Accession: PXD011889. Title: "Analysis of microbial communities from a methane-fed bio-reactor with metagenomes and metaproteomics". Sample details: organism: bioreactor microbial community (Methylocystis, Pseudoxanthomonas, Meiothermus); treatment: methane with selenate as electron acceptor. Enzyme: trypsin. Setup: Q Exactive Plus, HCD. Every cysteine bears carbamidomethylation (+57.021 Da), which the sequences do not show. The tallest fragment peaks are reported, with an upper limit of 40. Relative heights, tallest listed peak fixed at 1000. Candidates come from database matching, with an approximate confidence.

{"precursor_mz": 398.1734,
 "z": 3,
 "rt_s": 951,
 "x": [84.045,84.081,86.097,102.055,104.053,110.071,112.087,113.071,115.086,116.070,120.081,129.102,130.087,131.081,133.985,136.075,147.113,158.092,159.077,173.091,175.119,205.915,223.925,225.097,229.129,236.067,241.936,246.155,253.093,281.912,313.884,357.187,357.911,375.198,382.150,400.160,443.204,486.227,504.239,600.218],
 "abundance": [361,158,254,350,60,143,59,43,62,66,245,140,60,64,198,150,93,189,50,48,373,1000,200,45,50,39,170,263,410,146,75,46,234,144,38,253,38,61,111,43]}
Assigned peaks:
y1	175.119
y2	246.155
y3	375.198
y4	504.239
b2	253.093
b3	400.160
y1-NH3	158.092
y2-NH3	229.129
y3-H2O	357.187
y4-H2O	486.227
b3-H2O	382.150
b5-H2O	600.218
a2	225.097
imm E-H2O	84.045
imm E	102.055
imm M	104.053
imm H	110.071
imm R-NH3	112.087
imm F	120.081
Candidate: DHFMSAEEAR
Conf.: 99%
Modifications: none
Calculated monoisotopic mass: 1191.4979 Da
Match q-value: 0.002
From protein: ATP-dependent Clp protease proteolytic subunit (clpP, A0ABX6EFE0)